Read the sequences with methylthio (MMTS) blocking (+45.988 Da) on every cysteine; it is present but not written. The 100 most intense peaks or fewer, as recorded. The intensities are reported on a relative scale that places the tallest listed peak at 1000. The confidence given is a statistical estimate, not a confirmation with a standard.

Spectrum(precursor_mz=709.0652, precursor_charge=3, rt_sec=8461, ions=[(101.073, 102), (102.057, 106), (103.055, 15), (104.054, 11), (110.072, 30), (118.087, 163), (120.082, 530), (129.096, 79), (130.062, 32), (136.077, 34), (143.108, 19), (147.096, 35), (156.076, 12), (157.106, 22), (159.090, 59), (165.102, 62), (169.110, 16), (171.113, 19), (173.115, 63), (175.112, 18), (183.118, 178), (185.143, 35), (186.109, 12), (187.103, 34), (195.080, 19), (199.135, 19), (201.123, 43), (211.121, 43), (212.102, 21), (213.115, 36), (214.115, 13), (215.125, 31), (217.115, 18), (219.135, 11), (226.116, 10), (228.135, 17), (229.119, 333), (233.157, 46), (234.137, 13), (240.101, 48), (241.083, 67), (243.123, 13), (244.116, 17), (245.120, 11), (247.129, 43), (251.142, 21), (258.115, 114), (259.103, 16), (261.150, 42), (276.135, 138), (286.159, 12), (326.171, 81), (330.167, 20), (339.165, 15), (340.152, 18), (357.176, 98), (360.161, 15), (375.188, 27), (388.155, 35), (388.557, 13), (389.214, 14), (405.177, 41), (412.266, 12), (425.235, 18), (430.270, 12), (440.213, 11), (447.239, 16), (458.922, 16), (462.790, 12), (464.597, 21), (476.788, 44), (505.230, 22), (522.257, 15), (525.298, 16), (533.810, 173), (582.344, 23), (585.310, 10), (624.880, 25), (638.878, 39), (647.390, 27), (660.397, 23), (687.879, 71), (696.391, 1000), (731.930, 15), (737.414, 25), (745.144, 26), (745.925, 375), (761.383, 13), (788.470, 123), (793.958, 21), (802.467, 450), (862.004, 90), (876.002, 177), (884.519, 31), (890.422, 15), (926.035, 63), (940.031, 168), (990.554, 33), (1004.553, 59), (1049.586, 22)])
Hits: {"RRLALVNENPLDVLFQEV": "99%"}
Mods: none
Elemental formula: C95H157N27O28
Theoretical neutral mass: 2124.1691 Da
Precursor mass error: +2.2 ppm
Share of listed intensity explained: 64%
Bonds covered: 11 of 17
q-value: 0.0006
Observed mass: 2124.174 Da
Peak labels:
118.087  y1
120.082  Imm-F
157.106  b2++
212.102  NP internal
229.119  y2-H2O
247.129  y2
276.135  FQ internal
326.171  PLD internal
357.176  y3-H2O
375.188  y3
405.177  FQE internal
412.266  b7++
440.213  NPLD internal
476.788  b8++
505.230  y4-NH3
522.257  y4
525.298  b9-NH3++
533.810  b9++
638.878  b11++
687.879  b12-NH3++
696.391  b12++
737.414  b13-NH3++
745.925  b13++
793.958  b14-NH3++
802.467  b14++
876.002  b15++
940.031  b16++
1004.553  b17++
1049.586  b9-NH3

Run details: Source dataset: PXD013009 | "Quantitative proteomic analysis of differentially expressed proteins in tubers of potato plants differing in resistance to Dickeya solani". organism=Solanum tuberosum. The study compares tuber proteomes of potato cultivars and diploid Solanum hybrid clones that are highly resistant or susceptible to the soft-rot bacterium Dickeya solani. Tubers were wounded and inoculated with bacteria, mock-inoculated with water, or left intact, and sampled 8 hours later for label-free proteomics. Sample conditions: material: tuber tissue. Enzyme: trypsin. Instrument = Q Exactive.